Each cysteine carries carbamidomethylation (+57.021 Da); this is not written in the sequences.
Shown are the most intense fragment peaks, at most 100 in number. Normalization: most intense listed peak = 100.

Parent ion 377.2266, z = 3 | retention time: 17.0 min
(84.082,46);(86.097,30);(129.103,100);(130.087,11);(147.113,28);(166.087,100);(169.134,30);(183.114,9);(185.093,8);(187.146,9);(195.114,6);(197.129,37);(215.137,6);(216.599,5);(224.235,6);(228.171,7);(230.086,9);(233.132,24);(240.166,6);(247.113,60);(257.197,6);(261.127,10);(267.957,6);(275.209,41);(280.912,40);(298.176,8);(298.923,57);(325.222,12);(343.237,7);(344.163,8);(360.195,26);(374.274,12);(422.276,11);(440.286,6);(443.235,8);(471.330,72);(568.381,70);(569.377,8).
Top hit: VM[Oxidation]LTTPPVKK
Confidence: secure, 99%
Chemical formula: C51H92N12O14S; Share of listed intensity explained: 57%; From protein: Uncharacterized protein (SMACR_00711, A0A8S8ZSX0); Stretches of unproven order: V1-M2
Identified fragments:
129.103  y1-H2O
471.330  y4
568.381  y5
247.113  b2
84.082  K-NH3 immonium
275.209  y2
86.097  L/I immonium
147.113  y1
360.195  b3
325.222  int PVK
374.274  y3
422.276  int PPVK
130.087  y1-NH3
183.114  b2-CH4SO
443.235  b4-H2O
257.197  y2-H2O

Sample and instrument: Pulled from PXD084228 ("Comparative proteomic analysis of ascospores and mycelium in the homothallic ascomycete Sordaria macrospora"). Sample: Sordaria macrospora. Recorded for this sample: genotype: wild type; medium: SWG medium. Peptides were generated by digestion with trypsin. For these measurements the instrument was Q Exactive HF and fragmentation was done by HCD.